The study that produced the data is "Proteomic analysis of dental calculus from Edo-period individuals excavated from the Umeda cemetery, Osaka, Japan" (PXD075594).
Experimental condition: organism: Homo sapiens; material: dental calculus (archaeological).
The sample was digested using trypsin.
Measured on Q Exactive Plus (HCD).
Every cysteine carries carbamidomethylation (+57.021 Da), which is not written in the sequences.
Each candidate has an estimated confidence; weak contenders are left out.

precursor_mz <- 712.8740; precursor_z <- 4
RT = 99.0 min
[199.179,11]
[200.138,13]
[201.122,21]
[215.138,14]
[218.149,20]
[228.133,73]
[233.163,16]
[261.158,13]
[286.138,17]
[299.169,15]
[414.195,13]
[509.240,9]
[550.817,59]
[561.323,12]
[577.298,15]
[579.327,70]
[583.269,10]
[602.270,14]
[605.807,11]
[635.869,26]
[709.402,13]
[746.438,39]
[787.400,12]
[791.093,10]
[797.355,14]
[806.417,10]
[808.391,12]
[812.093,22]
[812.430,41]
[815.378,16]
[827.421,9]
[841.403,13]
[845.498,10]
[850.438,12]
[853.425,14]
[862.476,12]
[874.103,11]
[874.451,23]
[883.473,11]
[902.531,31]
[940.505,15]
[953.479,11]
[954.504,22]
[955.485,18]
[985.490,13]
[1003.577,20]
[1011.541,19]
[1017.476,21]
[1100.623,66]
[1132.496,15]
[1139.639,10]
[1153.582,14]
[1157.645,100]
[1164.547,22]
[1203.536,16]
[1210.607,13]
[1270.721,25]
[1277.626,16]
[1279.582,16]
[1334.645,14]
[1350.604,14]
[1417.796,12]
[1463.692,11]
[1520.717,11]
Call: AGVADPNR(+14.02)PTGSFM(+15.99)FLGPTGVGKTELAK
ID confidence: 0.25
Next best: AGVAD(+14.02)PNRPTGSFM(+15.99)FLGPTGVGKTELAK (confidence 0.05)
Observed mass: 2847.467 Da
Fragment assignments, assuming the first:
mz,ion
1157.645,y12
228.133,b3
579.327,y12++
1100.623,y11
550.817,y11++
812.430,y23+++
746.438,y7
902.531,y9
635.869,y13++
1270.721,y13
874.451,y25+++
201.122,y2-NH3
218.149,y2
1003.577,y10
286.138,internal VAD
233.163,internal FL-CO
299.169,b4
709.402,y14++
200.138,a3
414.195,b5
261.158,internal FL
561.323,y5
1417.796,y14
845.498,y8
1139.639,y12-H2O